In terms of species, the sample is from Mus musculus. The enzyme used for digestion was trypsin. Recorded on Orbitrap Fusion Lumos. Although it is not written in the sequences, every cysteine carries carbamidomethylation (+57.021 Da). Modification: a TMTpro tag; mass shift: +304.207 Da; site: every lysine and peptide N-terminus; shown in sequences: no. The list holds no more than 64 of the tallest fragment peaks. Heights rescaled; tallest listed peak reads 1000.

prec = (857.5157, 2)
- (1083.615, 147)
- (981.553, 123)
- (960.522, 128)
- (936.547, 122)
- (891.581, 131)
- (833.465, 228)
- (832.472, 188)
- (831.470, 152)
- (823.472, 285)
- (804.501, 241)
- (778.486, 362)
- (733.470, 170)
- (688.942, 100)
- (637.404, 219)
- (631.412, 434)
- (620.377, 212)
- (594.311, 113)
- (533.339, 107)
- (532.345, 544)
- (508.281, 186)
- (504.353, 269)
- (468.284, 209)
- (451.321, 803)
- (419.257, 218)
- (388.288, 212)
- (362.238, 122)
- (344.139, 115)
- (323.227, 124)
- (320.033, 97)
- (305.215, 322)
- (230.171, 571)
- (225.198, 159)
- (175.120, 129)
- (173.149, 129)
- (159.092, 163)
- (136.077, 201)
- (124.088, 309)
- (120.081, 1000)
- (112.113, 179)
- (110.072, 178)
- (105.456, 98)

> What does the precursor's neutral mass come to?
The value is 1713.017 Da, the product of (m/z − 1.00728) and 2.

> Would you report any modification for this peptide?
None to report.

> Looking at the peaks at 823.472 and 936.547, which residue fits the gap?
The difference is 113.075, which corresponds to leucine or isoleucine (L/I), residue mass 113.084.

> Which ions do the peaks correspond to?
{"y1 +K": 451.321, "y2 +W": 637.404, "y4 +GE": 823.472, "y5 +I": 936.547, "y6 +F": 1083.615, "b1 +G": 362.238, "b2 +G": 419.257, "b3 +L": 532.345, "b4 +V": 631.412, "b5 +F": 778.486, "y2-NH3": 620.377, "a3": 504.353, "Imm-F": 120.081, "Imm-W": 159.092, "intact tag": 305.215}

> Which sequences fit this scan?
GGLVFIGEWK
Match probability: 0.99
Competing matches: none close

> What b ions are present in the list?
b1, b2, b3, b4 and b5.

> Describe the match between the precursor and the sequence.
Calculation gives m/z 857.5128, hence an error of +3.4 ppm.

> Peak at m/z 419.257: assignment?
m/z 419.257 is b2: the first 2 residues (GG), charge 1+.